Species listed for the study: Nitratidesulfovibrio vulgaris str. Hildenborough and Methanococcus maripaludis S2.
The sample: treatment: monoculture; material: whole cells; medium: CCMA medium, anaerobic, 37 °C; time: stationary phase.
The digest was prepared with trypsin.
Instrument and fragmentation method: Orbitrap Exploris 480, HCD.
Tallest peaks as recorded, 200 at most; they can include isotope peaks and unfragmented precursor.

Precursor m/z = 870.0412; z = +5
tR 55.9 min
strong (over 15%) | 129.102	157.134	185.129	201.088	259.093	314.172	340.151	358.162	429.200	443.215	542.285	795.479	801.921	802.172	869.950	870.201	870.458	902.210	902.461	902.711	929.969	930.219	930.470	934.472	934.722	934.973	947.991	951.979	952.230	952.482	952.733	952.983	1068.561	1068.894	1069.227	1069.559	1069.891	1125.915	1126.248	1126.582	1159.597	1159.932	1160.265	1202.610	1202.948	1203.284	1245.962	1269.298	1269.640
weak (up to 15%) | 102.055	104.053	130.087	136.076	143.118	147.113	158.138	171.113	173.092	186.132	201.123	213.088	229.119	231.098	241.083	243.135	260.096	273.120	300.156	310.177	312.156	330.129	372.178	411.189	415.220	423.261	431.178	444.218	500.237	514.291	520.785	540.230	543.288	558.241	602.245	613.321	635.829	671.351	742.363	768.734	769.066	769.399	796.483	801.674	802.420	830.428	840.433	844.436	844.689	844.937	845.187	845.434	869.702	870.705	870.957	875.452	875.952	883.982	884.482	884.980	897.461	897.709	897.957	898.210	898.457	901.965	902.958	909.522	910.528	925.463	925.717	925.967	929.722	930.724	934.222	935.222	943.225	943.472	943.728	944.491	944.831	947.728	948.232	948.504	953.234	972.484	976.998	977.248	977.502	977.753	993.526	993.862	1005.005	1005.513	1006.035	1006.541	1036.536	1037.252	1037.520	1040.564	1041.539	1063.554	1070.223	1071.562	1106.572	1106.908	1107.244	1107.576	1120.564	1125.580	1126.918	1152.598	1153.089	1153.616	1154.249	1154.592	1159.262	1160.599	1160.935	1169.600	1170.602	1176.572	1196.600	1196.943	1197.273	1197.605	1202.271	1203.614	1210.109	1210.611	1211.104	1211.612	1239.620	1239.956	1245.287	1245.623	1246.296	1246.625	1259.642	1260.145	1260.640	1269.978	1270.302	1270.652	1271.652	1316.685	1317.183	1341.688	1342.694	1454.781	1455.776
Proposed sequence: AIEEVAEETGNPEFAKLVDYMDKGAAIIATEMNPFKLYK
Posterior probability: 0.99
Modified residues: none; Chemical formula: C196H305N45O62S2; Matched intensity: 50%; Bonds covered: 24 of 38; Protein: Large ribosomal subunit protein uL10 (rpl10, Q6M0L1); Organism: Methanococcus maripaludis; Measured neutral mass: 4345.170 Da; Order not fixed by the main ion series: A1-I2, P12-L17, Y20-K23, G24-I27, P34-K36
Peak annotations: 157.134 (a2); 1068.894 (y28(3+) 13C); 1069.227 (y28(3+) 13C2); 185.129 (b2); 443.215 (b4); 1069.559 (y28(3+) 13C3); 1159.932 (y31(3+) 13C2); 1159.597 (y31(3+) 13C); 1202.948 (y32(3+) 13C2); 1126.248 (y30(3+) 13C2); 1125.915 (y30(3+) 13C); 1068.561 (y28(3+)); 1202.610 (y32(3+) 13C); 314.172 (b3); 1160.265 (y31(3+) 13C3); 795.479 (y6); 1126.582 (y30(3+) 13C3); 1203.284 (y32(3+) 13C3); 542.285 (b5); 358.162 (EEV internal); 429.200 (EEVA internal); 340.151 (EEV-H2O internal); 1245.962 (y33(3+) 13C2); 129.102 (y1-H2O); 1245.623 (y33(3+) 13C); 1159.262 (y31(3+)); 1040.564 (y8); 769.066 (y20(3+) 13C); 909.522 (y7); 1125.580 (y30(3+)); 1210.611 (y21(2+) 13C); 102.055 (immonium E); 330.129 (AEE internal); 514.291 (a5); 147.113 (y1); 1246.296 (y33(3+) 13C3); 444.218 (b4 13C); 1341.688 (y11); 796.483 (y6 13C); 1107.244 (y29(3+) 13C2); 1106.908 (y29(3+) 13C); 613.321 (b6); 769.399 (y20(3+) 13C2); 310.177 (y2); 768.734 (y20(3+)); 883.982 (y16(2+)); 136.076 (immonium Y); 884.482 (y16(2+) 13C); 1202.271 (y32(3+)); 1210.109 (y21(2+)); 300.156 (EVA internal); 1169.600 (y9); 1342.694 (y11 13C); 158.138 (a2 13C); 1107.576 (y29(3+) 13C3); 415.220 (a4); 1211.104 (y21(2+) 13C2); 910.528 (y7 13C); 423.261 (y3); 1152.598 (y20(2+)); 1260.145 (y22(2+) 13C); 372.178 (IEE internal); 635.829 (y10(2+)); 671.351 (y11(2+)); 742.363 (b7); 273.120 (TGN internal); 1211.612 (y21(2+) 13C3); 1260.640 (y22(2+) 13C2); 1454.781 (y12); 543.288 (b5 13C); 884.980 (y16(2+) 13C2); 186.132 (b2 13C); 1259.642 (y22(2+)); 104.053 (immonium M); 1106.572 (y29(3+)); 1455.776 (y12 13C); 1170.602 (y9 13C); 130.087 (y1-NH3); 431.178 (AEET internal); 520.785 (y8(2+)); 1245.287 (y33(3+))